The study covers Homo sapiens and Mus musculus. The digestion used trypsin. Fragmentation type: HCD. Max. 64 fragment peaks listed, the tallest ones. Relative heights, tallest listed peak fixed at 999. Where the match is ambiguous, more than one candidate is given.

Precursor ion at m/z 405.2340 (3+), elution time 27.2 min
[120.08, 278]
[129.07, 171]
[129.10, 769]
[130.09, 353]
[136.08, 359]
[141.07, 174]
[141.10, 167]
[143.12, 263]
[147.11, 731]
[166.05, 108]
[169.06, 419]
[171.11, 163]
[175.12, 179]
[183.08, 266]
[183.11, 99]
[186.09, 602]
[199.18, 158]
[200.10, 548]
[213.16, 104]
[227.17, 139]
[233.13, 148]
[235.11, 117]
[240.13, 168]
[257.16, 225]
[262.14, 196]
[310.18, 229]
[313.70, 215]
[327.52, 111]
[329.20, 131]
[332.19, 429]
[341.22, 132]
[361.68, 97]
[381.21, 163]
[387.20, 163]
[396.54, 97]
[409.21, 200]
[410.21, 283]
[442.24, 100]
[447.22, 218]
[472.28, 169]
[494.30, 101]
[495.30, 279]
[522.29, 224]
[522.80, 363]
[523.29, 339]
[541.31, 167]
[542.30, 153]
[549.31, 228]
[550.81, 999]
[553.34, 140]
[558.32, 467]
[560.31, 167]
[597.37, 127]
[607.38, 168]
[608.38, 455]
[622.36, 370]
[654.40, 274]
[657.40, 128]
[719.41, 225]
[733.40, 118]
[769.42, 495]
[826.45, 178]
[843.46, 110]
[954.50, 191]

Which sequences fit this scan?
LGDRVLLDGQK (prob. 99%)

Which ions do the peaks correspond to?
550.81 is y10^2+; 129.10 is y1-18; 147.11 is y1; 332.19 is y3; 130.09 is y1-17; 523.29 is b5-18; 654.40 is b6; 143.12 is a2; 257.16 is y2-18; 522.29 is y9^2+; 447.22 is y4; 560.31 is y5; 541.31 is b5; 171.11 is b2; 442.24 is b4

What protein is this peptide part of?
CAP-Gly domain-containing linker protein 3 (CLIP3, Q96DZ5, Homo sapiens), residues 296 to 306; the same sequence is also encoded elsewhere (other genes: 1).

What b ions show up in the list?
b2, b4, b5 and b6.

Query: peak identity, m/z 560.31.
m/z 560.31 corresponds to y5, i.e. the last 5 residues (LDGQK), charge 1+.